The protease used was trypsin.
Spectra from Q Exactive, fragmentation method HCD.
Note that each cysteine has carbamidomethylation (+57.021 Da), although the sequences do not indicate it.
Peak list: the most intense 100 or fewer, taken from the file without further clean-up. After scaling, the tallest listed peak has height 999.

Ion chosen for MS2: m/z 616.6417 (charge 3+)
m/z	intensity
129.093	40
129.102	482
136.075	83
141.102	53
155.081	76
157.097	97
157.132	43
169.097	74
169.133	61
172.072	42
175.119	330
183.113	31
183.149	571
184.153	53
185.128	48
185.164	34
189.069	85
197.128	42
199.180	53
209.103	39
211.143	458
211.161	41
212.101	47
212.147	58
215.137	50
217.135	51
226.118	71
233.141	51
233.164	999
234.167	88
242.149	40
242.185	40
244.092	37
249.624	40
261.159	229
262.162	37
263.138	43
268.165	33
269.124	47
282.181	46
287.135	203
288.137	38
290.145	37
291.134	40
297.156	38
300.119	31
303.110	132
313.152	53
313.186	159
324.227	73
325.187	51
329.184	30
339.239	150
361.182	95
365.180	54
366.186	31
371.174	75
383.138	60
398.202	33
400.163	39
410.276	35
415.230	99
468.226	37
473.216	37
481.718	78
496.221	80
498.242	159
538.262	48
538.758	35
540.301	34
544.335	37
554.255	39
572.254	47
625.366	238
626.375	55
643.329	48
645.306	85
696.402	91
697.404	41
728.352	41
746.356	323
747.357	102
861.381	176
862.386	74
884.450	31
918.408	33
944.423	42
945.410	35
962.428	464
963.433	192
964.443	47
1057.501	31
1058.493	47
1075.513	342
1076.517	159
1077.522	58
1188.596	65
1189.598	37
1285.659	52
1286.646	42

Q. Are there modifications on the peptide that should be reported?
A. No, none to report.

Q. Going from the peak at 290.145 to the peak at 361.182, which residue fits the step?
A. The spacing of 71.037 matches alanine (A), whose residue mass is 71.037.

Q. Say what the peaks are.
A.
175.12 y1
290.15 y2
361.18 y3
498.24 y4
249.62 y4(2+)
645.31 y5
746.36 y6
861.38 y7
962.43 y8
481.72 y8(2+)
1075.51 y9
538.26 y9(2+)
1188.60 y10
1285.66 y11
643.33 y11(2+)
261.16 b2
728.35 y6-H2O
944.42 y8-H2O
945.41 y8-NH3
1057.50 y9-H2O
1058.49 y9-NH3
233.16 a2
172.07 GN internal
183.15 PL-CO internal
189.07 MG internal
197.13 LT-H2O internal
209.10 HA internal
211.14 PL internal
212.10 NP internal
215.14 LT internal
269.12 GNP internal
303.11 MGN internal
324.23 PLL internal
325.19 NPL internal
400.16 MGNP internal
540.30 PLLTD internal
184.15 PL-CO internal M+1
212.15 PL internal M+1
234.17 a2 M+1
262.16 b2 M+1
747.36 y6 M+1
862.39 y7 M+1
963.43 y8 M+1
964.44 y8 M+2
1076.52 y9 M+1
1077.52 y9 M+2
1189.60 y10 M+1

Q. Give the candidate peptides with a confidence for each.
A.
#1 FIMGNPLLTDTFHADR, probability 0.99

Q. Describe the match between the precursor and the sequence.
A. The computed m/z is 616.6418; the error is therefore -0.2 ppm.

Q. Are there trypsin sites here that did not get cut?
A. None were missed.

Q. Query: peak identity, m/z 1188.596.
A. You are looking at y10 at m/z 1188.596, which corresponds to the last 10 residues (LLTDTFHADR), charge 1+.

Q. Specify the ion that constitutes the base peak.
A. What appears at m/z 233.164 is a2, namely the first 2 residues (FI), charge 1+, minus CO.